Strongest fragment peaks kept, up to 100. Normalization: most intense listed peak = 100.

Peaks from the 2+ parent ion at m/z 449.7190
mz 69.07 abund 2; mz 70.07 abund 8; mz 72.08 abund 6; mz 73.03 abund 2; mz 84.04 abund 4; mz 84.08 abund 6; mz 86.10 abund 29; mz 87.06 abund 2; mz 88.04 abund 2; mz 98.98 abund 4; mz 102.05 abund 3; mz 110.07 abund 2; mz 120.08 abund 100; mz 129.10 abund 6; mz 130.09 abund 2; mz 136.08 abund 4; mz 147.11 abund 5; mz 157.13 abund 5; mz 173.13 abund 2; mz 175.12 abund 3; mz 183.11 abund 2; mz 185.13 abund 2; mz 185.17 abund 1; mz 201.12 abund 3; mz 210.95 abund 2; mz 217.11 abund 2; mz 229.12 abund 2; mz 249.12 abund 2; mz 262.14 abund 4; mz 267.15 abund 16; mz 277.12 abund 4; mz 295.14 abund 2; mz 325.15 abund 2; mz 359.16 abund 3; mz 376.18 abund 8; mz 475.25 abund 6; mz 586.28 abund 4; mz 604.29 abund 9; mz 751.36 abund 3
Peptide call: FFEVNDK
Confidence in the match: 0.99
Not ruled out: n/a
Modifications: none
Molecular formula: C42H59N9O13
Share of listed intensity explained: 74%
From protein: Small ribosomal subunit protein bS1 (rpsA, P56008)
Organism: Helicobacter pylori
Stretches of unproven order: none
Peak annotations: 147.11 y1+, 262.14 y2+, 376.18 y3+, 475.25 y4+, 604.29 y5+, 751.36 y6+, 295.14 b2+, 129.10 y1-H2O+, 130.09 y1-NH3+, 359.16 y3-NH3+, 586.28 y5-H2O+, 267.15 a2+, 201.12 int. EV-CO, 229.12 int. EV, 249.12 int. FE-CO, 277.12 int. FE, 72.08 V immonium, 84.04 E-H2O immonium, 84.08 K-NH3 immonium, 87.06 N immonium, 88.04 D immonium, 102.05 E immonium, 120.08 F immonium

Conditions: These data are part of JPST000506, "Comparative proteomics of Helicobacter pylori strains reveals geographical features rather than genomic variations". Bacterial cell lysates digested with trypsin, with phosphopeptide analysis; LC-MS/MS on Q Exactive and TripleTOF 5600 instruments. The sample: organism: Helicobacter pylori. The proteins had been digested by trypsin.